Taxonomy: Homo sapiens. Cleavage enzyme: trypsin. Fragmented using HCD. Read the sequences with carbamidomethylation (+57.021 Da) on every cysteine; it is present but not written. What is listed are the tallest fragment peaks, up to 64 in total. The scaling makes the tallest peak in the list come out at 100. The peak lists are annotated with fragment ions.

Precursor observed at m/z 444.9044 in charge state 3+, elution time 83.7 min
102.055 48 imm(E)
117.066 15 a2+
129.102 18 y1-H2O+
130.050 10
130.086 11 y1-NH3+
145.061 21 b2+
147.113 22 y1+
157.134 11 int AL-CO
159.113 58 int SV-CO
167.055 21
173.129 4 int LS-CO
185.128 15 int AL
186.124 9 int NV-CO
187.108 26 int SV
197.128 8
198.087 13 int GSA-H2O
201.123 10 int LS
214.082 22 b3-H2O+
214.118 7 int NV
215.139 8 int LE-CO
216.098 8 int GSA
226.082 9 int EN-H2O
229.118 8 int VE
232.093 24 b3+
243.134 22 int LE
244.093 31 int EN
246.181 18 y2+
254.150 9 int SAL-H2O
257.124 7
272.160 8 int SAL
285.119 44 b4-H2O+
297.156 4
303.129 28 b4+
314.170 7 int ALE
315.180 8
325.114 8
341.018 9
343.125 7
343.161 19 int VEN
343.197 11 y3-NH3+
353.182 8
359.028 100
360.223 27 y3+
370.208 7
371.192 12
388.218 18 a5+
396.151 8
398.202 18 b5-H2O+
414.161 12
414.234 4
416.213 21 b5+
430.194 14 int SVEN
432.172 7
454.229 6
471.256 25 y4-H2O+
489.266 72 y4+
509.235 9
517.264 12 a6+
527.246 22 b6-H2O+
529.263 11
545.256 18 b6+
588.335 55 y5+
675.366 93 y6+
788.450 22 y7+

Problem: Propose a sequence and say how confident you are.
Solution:
1) SGSALELSVENVK (0.99)